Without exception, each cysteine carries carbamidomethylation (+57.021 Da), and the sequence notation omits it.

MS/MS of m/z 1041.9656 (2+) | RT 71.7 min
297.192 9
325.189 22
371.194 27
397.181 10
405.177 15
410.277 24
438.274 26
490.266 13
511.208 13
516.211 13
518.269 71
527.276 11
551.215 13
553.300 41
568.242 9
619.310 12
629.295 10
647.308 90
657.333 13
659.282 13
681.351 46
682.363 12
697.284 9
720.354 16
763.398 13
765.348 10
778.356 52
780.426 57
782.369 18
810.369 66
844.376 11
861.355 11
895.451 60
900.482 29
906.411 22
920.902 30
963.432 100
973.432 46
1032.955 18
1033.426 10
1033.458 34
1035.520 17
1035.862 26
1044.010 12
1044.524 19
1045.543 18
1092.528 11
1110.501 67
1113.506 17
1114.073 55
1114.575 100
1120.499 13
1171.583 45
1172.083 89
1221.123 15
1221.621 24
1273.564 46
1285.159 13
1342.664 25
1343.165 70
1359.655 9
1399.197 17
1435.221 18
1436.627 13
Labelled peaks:
y6	778.356
y7	906.411
y8	963.432
y9	1110.501
y10	1273.564
y14^2	920.902
b3	371.194
b5	647.308
b6	810.369
b7	973.432
b8	1120.499
b11	1436.627
b5-18	629.295
a5	619.310
a6	782.369
parent-18^2	1032.955
parent-17^2	1033.458
int(EQF)	405.177
int(QFEY)	568.242
Suggested sequence: LEQFEYYFGQMESQQR (prob. 0.99)
PTMs: none
Molecular formula: C93H131N23O30S
Theoretical neutral mass: 2081.9153 Da
Matched intensity: 37%
Backbone bonds with an ion: 9 of 15
Measured neutral mass: 2081.917 Da
Stretches of unproven order: L1-E2, F4-E5, E12-R16

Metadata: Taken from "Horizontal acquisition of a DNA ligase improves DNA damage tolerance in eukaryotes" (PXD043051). The sample was sourced from Adineta vaga. Recorded for this sample: material: whole animal soluble protein extract. Proteolysis was carried out with trypsin. Source instrument: timsTOF Pro.